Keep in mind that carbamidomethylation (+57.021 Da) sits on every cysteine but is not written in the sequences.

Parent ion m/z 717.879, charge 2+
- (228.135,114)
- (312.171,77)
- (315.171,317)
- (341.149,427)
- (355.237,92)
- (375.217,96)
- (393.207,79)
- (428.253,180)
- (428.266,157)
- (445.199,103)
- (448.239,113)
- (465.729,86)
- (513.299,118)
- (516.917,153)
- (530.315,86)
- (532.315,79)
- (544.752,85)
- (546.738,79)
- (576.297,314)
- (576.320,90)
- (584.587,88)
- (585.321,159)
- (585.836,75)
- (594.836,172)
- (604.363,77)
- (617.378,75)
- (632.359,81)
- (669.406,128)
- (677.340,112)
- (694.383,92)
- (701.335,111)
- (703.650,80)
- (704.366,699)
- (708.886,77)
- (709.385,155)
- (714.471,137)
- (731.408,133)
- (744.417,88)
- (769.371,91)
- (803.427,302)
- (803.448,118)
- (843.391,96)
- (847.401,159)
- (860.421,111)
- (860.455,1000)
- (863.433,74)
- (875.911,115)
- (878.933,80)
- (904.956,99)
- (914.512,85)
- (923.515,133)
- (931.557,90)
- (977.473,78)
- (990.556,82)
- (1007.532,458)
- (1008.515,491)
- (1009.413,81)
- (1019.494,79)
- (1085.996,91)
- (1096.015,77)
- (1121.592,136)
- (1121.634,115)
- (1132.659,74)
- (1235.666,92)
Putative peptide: SINLFGVQQICR - high, 99%
Modifications: only the fixed ones | Chemical formula: C62H103N19O18S | Theoretical neutral mass: 1433.7449 Da | Intensity explained: 38% | Cleavages seen: 7 of 11 | Stretches of unproven order: S1-N3, I10-R12
Fragment annotation:
- (228.135,114) = unknown
- (312.171,77) = unknown
- (315.171,317) = b3
- (341.149,427) = unknown
- (355.237,92) = unknown
- (375.217,96) = unknown
- (393.207,79) = unknown
- (428.253,180) = b4
- (428.266,157) = unknown
- (445.199,103) = unknown
- (448.239,113) = y3
- (465.729,86) = unknown
- (513.299,118) = unknown
- (516.917,153) = unknown
- (530.315,86) = unknown
- (532.315,79) = unknown
- (544.752,85) = unknown
- (546.738,79) = unknown
- (576.297,314) = y4
- (576.320,90) = unknown
- (584.587,88) = unknown
- (585.321,159) = unknown
- (585.836,75) = unknown
- (594.836,172) = unknown
- (604.363,77) = unknown
- (617.378,75) = unknown
- (632.359,81) = unknown
- (669.406,128) = unknown
- (677.340,112) = unknown
- (694.383,92) = unknown
- (701.335,111) = unknown
- (703.650,80) = unknown
- (704.366,699) = y5
- (708.886,77) = precursor-H2O++
- (709.385,155) = precursor-NH3++
- (714.471,137) = unknown
- (731.408,133) = b7
- (744.417,88) = unknown
- (769.371,91) = unknown
- (803.427,302) = y6
- (803.448,118) = unknown
- (843.391,96) = unknown
- (847.401,159) = unknown
- (860.421,111) = unknown
- (860.455,1000) = y7
- (863.433,74) = unknown
- (875.911,115) = unknown
- (878.933,80) = unknown
- (904.956,99) = unknown
- (914.512,85) = unknown
- (923.515,133) = unknown
- (931.557,90) = unknown
- (977.473,78) = unknown
- (990.556,82) = unknown
- (1007.532,458) = y8
- (1008.515,491) = unknown
- (1009.413,81) = unknown
- (1019.494,79) = unknown
- (1085.996,91) = unknown
- (1096.015,77) = unknown
- (1121.592,136) = unknown
- (1121.634,115) = unknown
- (1132.659,74) = unknown
- (1235.666,92) = unknown

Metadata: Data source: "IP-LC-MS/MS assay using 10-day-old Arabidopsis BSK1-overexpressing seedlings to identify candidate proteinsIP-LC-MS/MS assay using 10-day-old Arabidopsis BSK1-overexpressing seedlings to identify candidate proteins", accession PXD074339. Species sampled: Arabidopsis thaliana. Sample details: material: seedlings; time: 10 days; extract: anti-GFP immunoprecipitation. Digestion was done with trypsin. MS2 spectra: CID, acquired on timsTOF Pro.